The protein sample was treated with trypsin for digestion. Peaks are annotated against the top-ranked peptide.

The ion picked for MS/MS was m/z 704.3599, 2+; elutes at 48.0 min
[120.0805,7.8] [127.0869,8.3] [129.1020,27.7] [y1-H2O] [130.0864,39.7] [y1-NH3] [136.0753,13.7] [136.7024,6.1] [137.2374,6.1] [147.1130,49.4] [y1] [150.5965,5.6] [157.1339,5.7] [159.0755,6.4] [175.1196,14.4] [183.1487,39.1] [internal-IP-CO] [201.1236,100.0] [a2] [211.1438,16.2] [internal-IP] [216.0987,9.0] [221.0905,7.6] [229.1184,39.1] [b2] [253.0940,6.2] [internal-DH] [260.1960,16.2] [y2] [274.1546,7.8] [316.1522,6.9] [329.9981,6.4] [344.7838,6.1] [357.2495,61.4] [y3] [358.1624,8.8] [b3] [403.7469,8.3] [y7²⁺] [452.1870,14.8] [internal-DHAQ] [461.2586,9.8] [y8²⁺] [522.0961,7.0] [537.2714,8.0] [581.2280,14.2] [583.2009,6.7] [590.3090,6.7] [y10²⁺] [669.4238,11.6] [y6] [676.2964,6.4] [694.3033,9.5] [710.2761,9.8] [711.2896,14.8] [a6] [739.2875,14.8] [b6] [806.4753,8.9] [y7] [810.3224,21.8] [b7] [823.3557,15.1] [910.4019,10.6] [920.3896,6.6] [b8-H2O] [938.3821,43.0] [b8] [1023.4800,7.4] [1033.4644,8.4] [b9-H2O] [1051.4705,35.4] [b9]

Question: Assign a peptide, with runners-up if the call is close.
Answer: DLEEDHAQIPIK
Chance of being right: 0.99

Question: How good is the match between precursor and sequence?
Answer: Error +0.8 ppm vs. calculated m/z 704.3594.

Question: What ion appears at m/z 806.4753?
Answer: The signal at m/z 806.4753 corresponds to y7, namely the last 7 residues (HAQIPIK), charge 1+.